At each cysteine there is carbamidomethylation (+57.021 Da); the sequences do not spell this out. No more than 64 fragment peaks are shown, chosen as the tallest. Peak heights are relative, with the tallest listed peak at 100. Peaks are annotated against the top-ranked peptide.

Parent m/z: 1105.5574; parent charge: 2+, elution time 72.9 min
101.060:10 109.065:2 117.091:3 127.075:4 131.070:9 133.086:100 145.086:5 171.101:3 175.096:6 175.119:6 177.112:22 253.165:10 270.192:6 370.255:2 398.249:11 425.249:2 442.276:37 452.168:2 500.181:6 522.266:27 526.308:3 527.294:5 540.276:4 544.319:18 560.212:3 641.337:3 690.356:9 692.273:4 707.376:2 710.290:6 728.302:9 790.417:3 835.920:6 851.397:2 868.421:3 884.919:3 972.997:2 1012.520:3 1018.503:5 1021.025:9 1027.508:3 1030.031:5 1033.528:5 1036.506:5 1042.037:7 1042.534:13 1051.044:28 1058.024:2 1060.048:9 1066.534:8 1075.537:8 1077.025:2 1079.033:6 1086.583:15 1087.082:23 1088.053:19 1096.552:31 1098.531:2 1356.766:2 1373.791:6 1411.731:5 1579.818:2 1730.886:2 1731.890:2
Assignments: 175.119 (y1 +R); 442.276 (y4 +GPL); 270.192 (b2 +LR); 398.249 (b3 +Q); 527.294 (b4 +E); 641.337 (b5 +N); 1356.766 (b12); 884.919 (b15(2+) +CVD[+37.9469]); 1018.503 (b18(2+) +GPL); 425.249 (y4-17); 253.165 (b2-17); 370.255 (a3); 1096.552 (prec-18(2+))
ID: LRQENVVALLGYCVDGPLR and a calcium ion in place of two protons (+37.947 Da), position not fixed by the fragments
Match probability: 40%
Not ruled out: other (prob. 60%)
Observed mass: 2209.100 Da

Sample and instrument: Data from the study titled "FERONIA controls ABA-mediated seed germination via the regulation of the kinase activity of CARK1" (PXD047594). The sample comes from Arabidopsis thaliana. Sample conditions: material: immunoprecipitated protein; extract: immunoprecipitation, tryptic digest. Digestion enzyme: trypsin. Instrument: Q Exactive HF (fragmentation by HCD).